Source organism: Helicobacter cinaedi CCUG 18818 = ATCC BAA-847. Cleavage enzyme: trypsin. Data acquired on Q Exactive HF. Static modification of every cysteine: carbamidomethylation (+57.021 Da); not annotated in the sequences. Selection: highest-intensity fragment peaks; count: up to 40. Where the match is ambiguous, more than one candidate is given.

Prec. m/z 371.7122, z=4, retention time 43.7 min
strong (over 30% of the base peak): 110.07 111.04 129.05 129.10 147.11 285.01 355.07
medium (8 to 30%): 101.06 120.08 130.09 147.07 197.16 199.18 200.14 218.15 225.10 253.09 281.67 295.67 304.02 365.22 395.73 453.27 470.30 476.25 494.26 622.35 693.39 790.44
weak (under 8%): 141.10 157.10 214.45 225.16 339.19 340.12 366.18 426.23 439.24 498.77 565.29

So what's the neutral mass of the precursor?
(m/z − 1.00728) × 4 = 1482.820 Da.

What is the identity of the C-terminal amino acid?
Lysine, K.

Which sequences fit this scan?
KLLDHSPAKEFAK
Probability correct: 99%

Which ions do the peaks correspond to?
mz,ion
110.07,imm. H
120.08,imm. F
129.10,y1-18
130.09,y1-17
147.11,y1
200.14,y2-18
218.15,y2
225.10,internal-HS
225.16,b2-17
253.09,internal-DH
295.67,b5-17^2
339.19,b6-17^2
340.12,internal-DHS
365.22,y3
366.18,internal-LDH
395.73,y7^2
426.23,internal-PAKE
439.24,y8^2
453.27,b4-17
470.30,b4
476.25,y4-18
494.26,y4
498.77,y9-18^2
565.29,y10^2
622.35,y5
693.39,y6
790.44,y7

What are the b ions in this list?
b4.